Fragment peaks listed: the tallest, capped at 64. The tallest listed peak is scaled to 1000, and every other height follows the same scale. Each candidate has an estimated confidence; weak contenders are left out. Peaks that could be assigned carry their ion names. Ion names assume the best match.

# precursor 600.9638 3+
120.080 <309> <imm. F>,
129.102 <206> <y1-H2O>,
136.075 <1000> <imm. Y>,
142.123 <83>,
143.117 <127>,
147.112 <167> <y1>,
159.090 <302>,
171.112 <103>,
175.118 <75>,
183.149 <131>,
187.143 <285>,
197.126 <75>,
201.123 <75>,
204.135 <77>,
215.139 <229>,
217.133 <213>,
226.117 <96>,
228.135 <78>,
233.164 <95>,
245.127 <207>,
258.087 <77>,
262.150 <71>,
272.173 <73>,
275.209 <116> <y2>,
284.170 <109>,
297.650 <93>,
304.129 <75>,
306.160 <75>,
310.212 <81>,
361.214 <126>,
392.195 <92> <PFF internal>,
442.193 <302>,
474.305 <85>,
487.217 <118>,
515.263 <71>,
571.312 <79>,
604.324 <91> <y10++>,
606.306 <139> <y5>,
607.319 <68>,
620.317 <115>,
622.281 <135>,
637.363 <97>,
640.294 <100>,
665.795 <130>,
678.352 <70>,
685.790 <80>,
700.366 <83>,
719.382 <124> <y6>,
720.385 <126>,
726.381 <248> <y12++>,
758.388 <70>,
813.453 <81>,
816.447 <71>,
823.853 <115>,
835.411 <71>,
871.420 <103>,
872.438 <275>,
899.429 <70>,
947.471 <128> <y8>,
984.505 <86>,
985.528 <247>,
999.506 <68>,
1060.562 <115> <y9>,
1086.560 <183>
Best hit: EGYPFFINNLDTDKK
Estimated probability: 99%
Modified residues: none; Elemental formula: C83H121N19O26; Share of listed intensity explained: 31%; From protein: UDP-Glucose Glycoprotein glucosylTransferase (uggt-1, Q9GPA0); Location: 417-431; Residues the ladder does not order: E1-Y3, P4-F5, D11-D13

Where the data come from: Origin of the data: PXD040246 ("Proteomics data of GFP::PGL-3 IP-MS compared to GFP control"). Sample organism: Caenorhabditis elegans. Recorded for this sample: material: embryos; treatment: heat stress (26 °C); extract: GFP-Trap immunoprecipitation. The digestion used trypsin. Acquisition details: instrument Orbitrap Exploris 480, fragmentation HCD.